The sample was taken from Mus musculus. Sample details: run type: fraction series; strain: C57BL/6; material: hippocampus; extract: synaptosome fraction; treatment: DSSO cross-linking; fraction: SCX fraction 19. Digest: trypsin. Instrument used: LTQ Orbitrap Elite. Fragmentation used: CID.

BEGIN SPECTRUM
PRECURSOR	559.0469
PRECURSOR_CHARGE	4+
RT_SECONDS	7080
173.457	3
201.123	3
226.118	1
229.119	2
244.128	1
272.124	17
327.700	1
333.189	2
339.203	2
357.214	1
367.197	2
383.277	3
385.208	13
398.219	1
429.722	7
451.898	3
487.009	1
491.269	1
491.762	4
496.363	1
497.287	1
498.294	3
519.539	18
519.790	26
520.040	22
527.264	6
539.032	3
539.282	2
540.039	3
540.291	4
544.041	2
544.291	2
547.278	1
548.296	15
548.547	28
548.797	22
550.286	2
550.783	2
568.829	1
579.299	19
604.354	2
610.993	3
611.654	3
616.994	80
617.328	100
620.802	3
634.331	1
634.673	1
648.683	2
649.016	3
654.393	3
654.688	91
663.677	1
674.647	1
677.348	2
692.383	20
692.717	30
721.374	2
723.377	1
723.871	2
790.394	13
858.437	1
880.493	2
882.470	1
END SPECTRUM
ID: [+43.0058]-DILLRPELEELRNEHSAR (moderate, 75%)
Ion assignments: 333.189 [y3] | 491.762 [y8²⁺] | 620.802 [y10²⁺] | 677.348 [y11²⁺] | 451.898 [y11³⁺] | 790.394 [y13²⁺] | 527.264 [y13³⁺] | 579.299 [y14³⁺] | 616.994 [y15³⁺] | 654.688 [y16³⁺] | 491.269 [y16⁴⁺] | 692.383 [y17³⁺] | 519.539 [y17⁴⁺] | 272.124 [b2] | 385.208 [b3] | 498.294 [b4] | 654.393 [b5] | 327.700 [b5²⁺] | 880.493 [b7] | 497.287 [b8²⁺] | 882.470 [b14²⁺] | 634.331 [b15³⁺] | 547.278 [y9-H2O²⁺] | 367.197 [b3-H2O] | 617.328 [b10-H2O²⁺] | 244.128 [a2] | 357.214 [a3] | 383.277 [int LLR] | 496.363 [int ILLR] | 519.790 [y17⁴⁺ M+1] | 520.040 [y17⁴⁺ M+2] | 692.717 [y17³⁺ M+1]